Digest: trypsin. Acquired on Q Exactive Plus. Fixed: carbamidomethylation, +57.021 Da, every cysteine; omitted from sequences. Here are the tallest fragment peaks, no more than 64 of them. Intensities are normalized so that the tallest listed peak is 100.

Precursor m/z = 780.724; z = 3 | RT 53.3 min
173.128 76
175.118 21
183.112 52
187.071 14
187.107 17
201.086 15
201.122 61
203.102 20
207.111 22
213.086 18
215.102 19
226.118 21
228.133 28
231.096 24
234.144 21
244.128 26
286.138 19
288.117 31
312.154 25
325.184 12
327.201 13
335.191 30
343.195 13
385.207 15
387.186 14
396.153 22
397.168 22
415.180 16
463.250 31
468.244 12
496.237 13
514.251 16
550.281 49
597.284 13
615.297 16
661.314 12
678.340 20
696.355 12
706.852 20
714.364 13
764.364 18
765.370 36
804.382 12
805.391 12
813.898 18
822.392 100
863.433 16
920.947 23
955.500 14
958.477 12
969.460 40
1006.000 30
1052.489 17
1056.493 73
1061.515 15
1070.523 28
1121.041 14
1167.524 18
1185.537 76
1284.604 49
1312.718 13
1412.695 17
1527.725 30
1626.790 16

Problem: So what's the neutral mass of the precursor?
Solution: It is 2339.150 Da, since (m/z − 1.00728) × 3 gives that value.

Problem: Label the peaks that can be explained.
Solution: a2 173.128, b2-H2O 183.112, EG internal 187.071, DV-CO internal 187.107, b2 201.122, TE-CO internal 203.102, TE-H2O internal 213.086, DV internal 215.102, TE internal 231.096, y2 234.144, DK internal 244.128, GLD internal 286.138, TEG internal 288.117, b3-H2O 312.154, y3 335.191, VDK internal 343.195, GLDV internal 385.207, b4 387.186, EGLD internal 415.180, y5 463.250, y6 550.281, b6-H2O 597.284, b6 615.297, y7-NH3 661.314, y7 678.340, b7-H2O 696.355, y14++ 706.852, b7 714.364, y15++ 764.364, y8 765.370, y9-H2O 804.382, y16-NH3++ 805.391, y16++ 813.898, y9 822.392, y17++ 863.433, y18++ 920.947, y10 969.460, y20++ 1006.000, y11 1056.493, y21-H2O++ 1061.515, y21++ 1070.523, y22++ 1121.041, y12-H2O 1167.524, y12 1185.537, y13 1284.604, y14 1412.695, y15 1527.725, y16 1626.790

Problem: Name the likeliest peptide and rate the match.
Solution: VTEGLDVVDKVESFGSQSGATSK, 99%

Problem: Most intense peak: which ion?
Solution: m/z 822.392 represents y9, namely the last 9 residues (GSQSGATSK), charge 1+.